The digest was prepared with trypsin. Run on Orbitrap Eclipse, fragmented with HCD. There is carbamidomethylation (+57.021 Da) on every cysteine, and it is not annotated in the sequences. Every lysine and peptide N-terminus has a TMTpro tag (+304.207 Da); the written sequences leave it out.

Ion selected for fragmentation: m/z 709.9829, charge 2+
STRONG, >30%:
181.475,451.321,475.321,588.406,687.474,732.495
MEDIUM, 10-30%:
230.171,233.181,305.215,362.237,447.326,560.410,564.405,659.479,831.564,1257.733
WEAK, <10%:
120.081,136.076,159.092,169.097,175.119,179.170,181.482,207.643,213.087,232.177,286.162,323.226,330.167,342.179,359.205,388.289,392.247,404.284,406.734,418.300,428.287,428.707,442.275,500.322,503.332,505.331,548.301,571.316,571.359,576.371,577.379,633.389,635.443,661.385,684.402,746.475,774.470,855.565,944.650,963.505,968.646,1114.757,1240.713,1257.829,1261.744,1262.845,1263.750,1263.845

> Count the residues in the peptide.
A total of 8 residues.

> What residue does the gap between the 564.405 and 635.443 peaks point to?
For a gap of 71.038, the match is alanine (A), with residue mass 71.037.

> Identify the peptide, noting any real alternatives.
1. GLLVPALK (confidence 0.99)

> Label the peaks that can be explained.
- y1+, 451.321
- y2+, 564.405
- y3+, 635.443
- y4+, 732.495
- y5+, 831.564
- y6+, 944.650
- b1+, 362.237
- b2+, 475.321
- b3+, 588.406
- b4+, 687.474
- b6+, 855.565
- b7+, 968.646
- a2+, 447.326
- a3+, 560.410
- a4+, 659.479
- internal PA, 169.097
- cleaved tag, 305.215

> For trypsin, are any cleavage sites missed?
There are none.

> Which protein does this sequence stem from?
Son of sevenless homolog 1 (SOS1, Q07889, Homo sapiens), residues 21 to 28 (not unique: other genes encoding it, 1).

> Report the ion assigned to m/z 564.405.
mz=564.405; ion=y2+; description=the last 2 residues (LK), charge 1+

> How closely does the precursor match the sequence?
That is an error of -0.4 ppm, since the calculated m/z is 709.9832.